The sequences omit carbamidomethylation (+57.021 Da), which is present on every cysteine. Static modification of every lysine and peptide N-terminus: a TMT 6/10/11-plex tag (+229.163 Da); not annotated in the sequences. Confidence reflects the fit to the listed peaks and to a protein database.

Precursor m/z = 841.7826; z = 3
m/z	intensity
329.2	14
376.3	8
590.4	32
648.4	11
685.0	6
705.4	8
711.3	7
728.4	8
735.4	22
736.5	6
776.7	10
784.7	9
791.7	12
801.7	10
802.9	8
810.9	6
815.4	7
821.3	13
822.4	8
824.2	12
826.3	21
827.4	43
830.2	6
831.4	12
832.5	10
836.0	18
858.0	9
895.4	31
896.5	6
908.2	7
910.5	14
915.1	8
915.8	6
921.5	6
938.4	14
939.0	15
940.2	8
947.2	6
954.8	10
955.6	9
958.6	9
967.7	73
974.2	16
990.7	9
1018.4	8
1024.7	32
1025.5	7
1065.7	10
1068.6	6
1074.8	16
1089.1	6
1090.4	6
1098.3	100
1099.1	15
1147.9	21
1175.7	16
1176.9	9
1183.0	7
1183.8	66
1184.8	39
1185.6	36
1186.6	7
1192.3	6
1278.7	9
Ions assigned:
1098.3	y19^2+
967.7	b17^2+
1024.7	y18^2+
590.4	y3
895.4	y15^2+
735.4	b5
836.0	parent-H2O^3+
974.2	y17^2+
1074.8	b19^2+
938.4	y16^2+
329.2	b1
648.4	b4
1065.7	b19-H2O^2+
990.7	b8
958.6	b17-H2O^2+
1278.7	y9
705.4	y4
376.3	y1
1089.1	y19-H2O^2+
736.5	b5 isotope
1090.4	y7
810.9	y13^2+
Call: VFTASPASIAATSFSEDTLK and a sodium ion in place of a proton (+21.982 Da), position not fixed by the fragments (probable)
Protein: Collagen alpha-1(XVII) chain (COL17A1, Q9UMD9) | Position in protein: 370-389 | Protein's organism: Homo sapiens | Precursor neutral mass: 2522.326 Da

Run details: The specimen is from Homo sapiens. Enzyme used for proteolysis: trypsin. Acquisition details: instrument Orbitrap Fusion Lumos, fragmentation CID. Fragment masses are of low resolution, good to about 0.5 m/z.